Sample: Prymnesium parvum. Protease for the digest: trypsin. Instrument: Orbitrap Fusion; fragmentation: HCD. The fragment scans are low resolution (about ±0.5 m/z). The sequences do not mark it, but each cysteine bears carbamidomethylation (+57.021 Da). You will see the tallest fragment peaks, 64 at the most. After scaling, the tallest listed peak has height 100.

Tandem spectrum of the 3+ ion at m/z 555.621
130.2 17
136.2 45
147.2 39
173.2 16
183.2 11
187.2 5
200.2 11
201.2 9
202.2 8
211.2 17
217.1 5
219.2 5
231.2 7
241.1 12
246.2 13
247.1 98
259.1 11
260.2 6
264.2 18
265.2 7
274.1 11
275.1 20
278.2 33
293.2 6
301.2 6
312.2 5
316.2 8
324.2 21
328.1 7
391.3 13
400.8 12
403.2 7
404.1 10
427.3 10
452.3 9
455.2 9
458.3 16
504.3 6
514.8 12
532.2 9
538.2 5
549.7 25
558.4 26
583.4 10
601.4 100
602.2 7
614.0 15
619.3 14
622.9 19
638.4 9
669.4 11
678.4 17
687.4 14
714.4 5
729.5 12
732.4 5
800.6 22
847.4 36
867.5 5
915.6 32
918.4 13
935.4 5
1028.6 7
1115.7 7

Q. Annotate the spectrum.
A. y1-NH3+ at 130.2 | imm Y at 136.2 | y1+ at 147.2 | b3++ at 211.2 | a2+ at 264.2 | b2-H2O+ at 274.1 | b2-NH3+ at 275.1 | y2+ at 278.2 | y5++ at 301.2 | y3+ at 391.3 | y7++ at 400.8 | b3-H2O+ at 403.2 | b3-NH3+ at 404.1 | y8++ at 458.3 | y4+ at 504.3 | y9++ at 514.8 | b4-H2O+ at 532.2 | y10++ at 558.4 | y5-H2O+ at 583.4 | y5+ at 601.4 | y5+ M+1 at 602.2 | y11-H2O++ at 614.0 | b5-H2O+ at 619.3 | y11++ at 622.9 | y12-H2O++ at 678.4 | y12++ at 687.4 | y6+ at 729.5 | b6-H2O+ at 732.4 | y7+ at 800.6 | b7-H2O+ at 847.4 | y8+ at 915.6 | b8-H2O+ at 918.4 | y9+ at 1028.6 | y10+ at 1115.7

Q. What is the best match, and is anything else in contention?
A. QYEESLDAKPLLMK - 99%

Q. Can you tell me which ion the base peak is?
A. That peak, m/z 601.4, is y5+: the last 5 residues (PLLMK), charge 1+.

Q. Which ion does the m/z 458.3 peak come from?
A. It is y8++ at m/z 458.3: the last 8 residues (DAKPLLMK), charge 2+.

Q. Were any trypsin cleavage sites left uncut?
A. There are none.

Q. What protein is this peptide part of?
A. Peroxisomal membrane protein MPV17 (AB1Y20_000207, A0AB34K7J3), residues 102 to 115.